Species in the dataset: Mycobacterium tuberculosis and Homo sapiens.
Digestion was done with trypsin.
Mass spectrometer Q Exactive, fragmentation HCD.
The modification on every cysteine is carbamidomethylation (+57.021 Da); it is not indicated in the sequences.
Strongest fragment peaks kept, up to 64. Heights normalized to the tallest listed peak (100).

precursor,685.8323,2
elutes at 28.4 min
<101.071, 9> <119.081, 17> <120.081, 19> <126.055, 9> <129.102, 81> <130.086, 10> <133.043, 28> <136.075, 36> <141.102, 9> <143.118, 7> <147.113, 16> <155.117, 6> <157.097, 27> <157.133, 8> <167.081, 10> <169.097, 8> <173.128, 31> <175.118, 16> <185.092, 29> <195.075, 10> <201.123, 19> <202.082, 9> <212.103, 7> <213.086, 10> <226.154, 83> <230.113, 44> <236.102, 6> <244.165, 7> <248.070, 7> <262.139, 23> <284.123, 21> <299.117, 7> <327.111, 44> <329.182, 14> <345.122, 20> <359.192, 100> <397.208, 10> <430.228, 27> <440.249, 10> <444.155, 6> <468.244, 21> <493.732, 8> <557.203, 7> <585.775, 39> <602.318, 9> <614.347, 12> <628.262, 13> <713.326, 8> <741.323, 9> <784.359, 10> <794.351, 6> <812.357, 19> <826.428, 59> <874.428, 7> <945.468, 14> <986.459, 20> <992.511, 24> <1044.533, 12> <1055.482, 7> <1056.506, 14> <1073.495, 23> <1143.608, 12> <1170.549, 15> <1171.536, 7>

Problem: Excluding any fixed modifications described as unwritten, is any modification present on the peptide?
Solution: No, there is none to report.

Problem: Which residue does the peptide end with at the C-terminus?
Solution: D = aspartate.

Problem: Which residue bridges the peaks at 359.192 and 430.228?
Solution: They sit 71.036 apart, and that matches alanine (A) (residue mass 71.037).

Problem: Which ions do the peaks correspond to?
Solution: y2 (262.14); y3 (359.19); y4 (430.23); y6 (614.35); y8 (826.43); y9 (986.46); y9++ (493.73); y10 (1073.50); y11 (1170.55); y11++ (585.78); b2 (201.12); y10-H2O (1055.48); a2 (173.13); PDA internal (284.12); PSC-H2O internal (327.11); PSC internal (345.12); PDAL internal (397.21); CPDA internal (444.16); PDALA internal (468.24); PSCPD internal (557.20); immonium C(cam) (133.04)

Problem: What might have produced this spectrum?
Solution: LSPSCPDALAPKD
Estimated confidence: 99%

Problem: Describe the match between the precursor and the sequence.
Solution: m/z (calc) = 685.8347; error = -3.4 ppm.

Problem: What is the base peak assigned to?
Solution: m/z 359.192, ion y3, the last 3 residues (PKD), charge 1+.